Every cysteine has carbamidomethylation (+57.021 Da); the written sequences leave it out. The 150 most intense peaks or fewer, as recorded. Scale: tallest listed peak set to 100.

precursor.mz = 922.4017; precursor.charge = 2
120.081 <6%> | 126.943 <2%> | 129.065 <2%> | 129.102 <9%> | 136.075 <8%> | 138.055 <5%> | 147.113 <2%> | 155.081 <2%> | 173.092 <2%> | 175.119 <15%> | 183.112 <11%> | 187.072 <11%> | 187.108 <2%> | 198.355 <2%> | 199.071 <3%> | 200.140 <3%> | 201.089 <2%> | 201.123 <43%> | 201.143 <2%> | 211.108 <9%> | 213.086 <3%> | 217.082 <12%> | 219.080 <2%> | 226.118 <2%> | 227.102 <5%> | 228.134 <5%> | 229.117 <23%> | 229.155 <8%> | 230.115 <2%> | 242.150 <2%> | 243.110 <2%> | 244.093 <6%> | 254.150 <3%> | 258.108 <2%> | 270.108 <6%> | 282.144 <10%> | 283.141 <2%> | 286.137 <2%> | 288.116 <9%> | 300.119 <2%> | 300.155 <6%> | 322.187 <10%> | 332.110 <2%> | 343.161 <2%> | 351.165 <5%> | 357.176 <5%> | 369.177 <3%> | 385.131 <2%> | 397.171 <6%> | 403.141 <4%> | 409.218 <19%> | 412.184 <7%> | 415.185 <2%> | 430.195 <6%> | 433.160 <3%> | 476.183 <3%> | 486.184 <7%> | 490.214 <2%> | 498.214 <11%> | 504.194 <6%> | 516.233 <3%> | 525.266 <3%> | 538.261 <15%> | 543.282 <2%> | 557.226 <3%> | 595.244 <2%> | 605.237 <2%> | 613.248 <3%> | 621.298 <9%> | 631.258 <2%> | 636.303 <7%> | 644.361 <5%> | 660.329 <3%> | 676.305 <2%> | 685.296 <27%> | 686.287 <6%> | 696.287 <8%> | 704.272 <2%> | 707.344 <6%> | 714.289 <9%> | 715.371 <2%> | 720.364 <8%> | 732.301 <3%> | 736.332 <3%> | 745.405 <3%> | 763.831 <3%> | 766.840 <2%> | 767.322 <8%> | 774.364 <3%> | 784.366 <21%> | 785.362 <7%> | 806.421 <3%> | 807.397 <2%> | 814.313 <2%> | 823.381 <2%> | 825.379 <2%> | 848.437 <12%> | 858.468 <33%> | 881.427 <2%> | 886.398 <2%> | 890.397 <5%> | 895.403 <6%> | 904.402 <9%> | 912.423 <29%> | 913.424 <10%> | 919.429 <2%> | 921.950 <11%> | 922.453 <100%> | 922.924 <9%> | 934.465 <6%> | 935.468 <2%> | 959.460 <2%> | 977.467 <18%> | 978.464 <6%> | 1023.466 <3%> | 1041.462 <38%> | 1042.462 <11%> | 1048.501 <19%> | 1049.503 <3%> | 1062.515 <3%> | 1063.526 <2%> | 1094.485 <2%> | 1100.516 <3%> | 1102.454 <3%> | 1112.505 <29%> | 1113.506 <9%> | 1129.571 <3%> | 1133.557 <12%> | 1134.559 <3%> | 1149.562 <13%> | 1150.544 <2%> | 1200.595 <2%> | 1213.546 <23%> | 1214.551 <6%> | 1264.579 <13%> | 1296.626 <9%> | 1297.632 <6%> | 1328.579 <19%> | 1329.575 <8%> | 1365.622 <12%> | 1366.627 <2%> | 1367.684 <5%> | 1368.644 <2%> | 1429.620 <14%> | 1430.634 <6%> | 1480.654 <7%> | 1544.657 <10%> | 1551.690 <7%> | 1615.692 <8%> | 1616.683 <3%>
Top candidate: EVADTDTAEQVM(+15.99)ESFR [99%]
Theoretical neutral mass: 1842.7942 Da
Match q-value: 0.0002
Protein: Alpha-actinin-1 (ACTN1, A0A2B4S9F1)
Measured neutral mass: 1842.789 Da
Ion assignments:
120.081: F immonium
155.081: int. TA-H2O
173.092: int. TA
175.119: y1
187.072: int. AD
199.071: int. DT-H2O
200.140: int. QV-CO
201.123: a2
211.108: b2-H2O
217.082: int. DT
228.134: int. QV
229.117: b2
230.115: int. EQ-CO
258.108: int. EQ
270.108: int. ADT-H2O
282.144: b3-H2O
286.137: int. VAD
288.116: int. ADT
300.155: b3
322.187: y2
332.110: int. DTD
357.176: int. EQV
397.171: b4-H2O
409.218: y3
415.185: b4
430.195: int. TAEQ
498.214: b5-H2O
516.233: b5
538.261: y4
613.248: b6-H2O
621.298: y5-CH4SO
631.258: b6
685.296: y5
714.289: b7-H2O
720.364: y6-CH4SO
732.301: b7
763.831: y13-H2O(2+)
784.366: y6
890.397: precursor-CH4SO(2+)
895.403: y7-NH3
912.423: y7
913.424: y7 M+1
977.467: y8-CH4SO
978.464: y8-CH4SO M+1
1023.466: y8-H2O
1041.462: y8
1042.462: y8 M+1
1048.501: y9-CH4SO
1049.503: y9-CH4SO M+1
1094.485: y9-H2O
1112.505: y9
1113.506: y9 M+1
1213.546: y10
1214.551: y10 M+1
1264.579: y11-CH4SO
1328.579: y11
1329.575: y11 M+1
1365.622: y12-CH4SO
1366.627: y12-CH4SO M+1
1429.620: y12
1430.634: y12 M+1
1480.654: y13-CH4SO
1544.657: y13
1551.690: y14-CH4SO
1615.692: y14
1616.683: y14 M+1

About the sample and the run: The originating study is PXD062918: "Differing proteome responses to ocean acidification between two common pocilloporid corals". Sampled organism(s): Stylophora pistillata. Protease for the digest: trypsin. The fragmentation method was HCD.